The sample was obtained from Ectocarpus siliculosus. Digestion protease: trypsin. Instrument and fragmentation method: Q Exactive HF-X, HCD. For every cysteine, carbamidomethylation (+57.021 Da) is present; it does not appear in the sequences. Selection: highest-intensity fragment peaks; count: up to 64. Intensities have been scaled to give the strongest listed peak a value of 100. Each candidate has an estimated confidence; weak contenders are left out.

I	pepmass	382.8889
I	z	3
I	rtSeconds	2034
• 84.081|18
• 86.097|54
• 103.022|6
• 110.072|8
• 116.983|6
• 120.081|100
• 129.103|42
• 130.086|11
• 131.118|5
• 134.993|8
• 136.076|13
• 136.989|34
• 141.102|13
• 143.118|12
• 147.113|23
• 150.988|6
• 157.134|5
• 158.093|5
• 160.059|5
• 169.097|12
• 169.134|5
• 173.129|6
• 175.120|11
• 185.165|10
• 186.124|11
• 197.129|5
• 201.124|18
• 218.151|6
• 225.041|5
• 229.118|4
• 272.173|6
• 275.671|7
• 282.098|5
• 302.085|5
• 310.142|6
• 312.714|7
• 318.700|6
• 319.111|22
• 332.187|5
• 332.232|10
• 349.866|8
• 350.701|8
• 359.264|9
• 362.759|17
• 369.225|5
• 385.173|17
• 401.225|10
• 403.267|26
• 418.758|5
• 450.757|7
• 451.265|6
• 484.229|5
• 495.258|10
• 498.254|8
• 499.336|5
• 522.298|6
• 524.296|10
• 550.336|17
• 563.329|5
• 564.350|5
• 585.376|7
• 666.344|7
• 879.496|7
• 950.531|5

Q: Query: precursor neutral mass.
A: Neutral mass: 1145.645 Da; formula: (m/z − 1.00728) × 3.

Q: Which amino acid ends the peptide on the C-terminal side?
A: Lysine [K].

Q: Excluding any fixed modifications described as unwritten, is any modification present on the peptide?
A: Modifications to report: none.

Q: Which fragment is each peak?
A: 147.113 -> y1+ | 332.232 -> y3+ | 403.267 -> y4+ | 550.336 -> y5+ | 275.671 -> y5++ | 879.496 -> y8+ | 950.531 -> y9+ | 524.296 -> y10++ | 349.866 -> y10+++ | 197.129 -> b2+ | 129.103 -> y1-H2O+ | 130.086 -> y1-NH3+ | 169.134 -> a2+ | 385.173 -> PASE internal | 498.254 -> PASEI internal | 84.081 -> Imm-K-NH3 | 86.097 -> Imm-L/I | 120.081 -> Imm-F

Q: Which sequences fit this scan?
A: VPASEIFAGKK - 99%